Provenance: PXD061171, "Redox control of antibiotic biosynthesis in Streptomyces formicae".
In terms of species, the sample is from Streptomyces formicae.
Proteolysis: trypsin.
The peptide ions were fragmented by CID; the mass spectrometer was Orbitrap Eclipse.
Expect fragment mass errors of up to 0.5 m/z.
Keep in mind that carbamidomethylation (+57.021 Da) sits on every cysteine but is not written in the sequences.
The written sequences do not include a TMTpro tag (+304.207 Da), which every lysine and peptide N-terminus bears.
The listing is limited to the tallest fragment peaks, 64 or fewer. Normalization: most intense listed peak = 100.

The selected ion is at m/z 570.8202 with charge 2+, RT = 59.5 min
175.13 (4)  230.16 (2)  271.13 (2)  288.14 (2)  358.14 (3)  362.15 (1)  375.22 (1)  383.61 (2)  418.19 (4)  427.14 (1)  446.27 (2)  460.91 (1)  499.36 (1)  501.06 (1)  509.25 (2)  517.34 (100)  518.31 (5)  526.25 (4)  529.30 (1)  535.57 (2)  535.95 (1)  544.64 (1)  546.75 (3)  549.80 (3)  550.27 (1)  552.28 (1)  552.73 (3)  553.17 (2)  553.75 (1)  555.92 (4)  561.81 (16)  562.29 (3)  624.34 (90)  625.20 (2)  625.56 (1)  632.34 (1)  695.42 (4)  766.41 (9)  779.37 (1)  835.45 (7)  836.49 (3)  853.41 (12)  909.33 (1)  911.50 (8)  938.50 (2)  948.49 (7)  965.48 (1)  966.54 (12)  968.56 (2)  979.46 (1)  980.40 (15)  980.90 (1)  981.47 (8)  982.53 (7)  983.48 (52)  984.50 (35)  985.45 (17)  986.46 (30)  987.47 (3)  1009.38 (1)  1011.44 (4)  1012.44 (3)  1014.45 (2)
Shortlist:
1) GFDAASLR	firm, 99%
Modified residues: only the fixed ones
Molecular formula: C44[13C]7H82N12[15N]2O15
Share of listed intensity explained: 53%
Backbone bonds with an ion: 6 of 7
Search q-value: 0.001
Protein: Viral protein TPX (KY5_3329c, A0A291QA24)
Location: 363-370
Residues the ladder does not order: G1-F2
Assigned peaks: 517.34 y5, 624.34 b3, 561.81 prec-H2O++, 966.54 b7, 853.41 b6, 766.41 b5, 835.45 b6-H2O, 948.49 b7-H2O, 518.31 y5 isotope, 695.42 b4, 175.13 y1, 358.14 y3-NH3, 836.49 b6-H2O isotope, 625.20 b3 isotope, 271.13 y2-NH3, 509.25 b2, 375.22 y3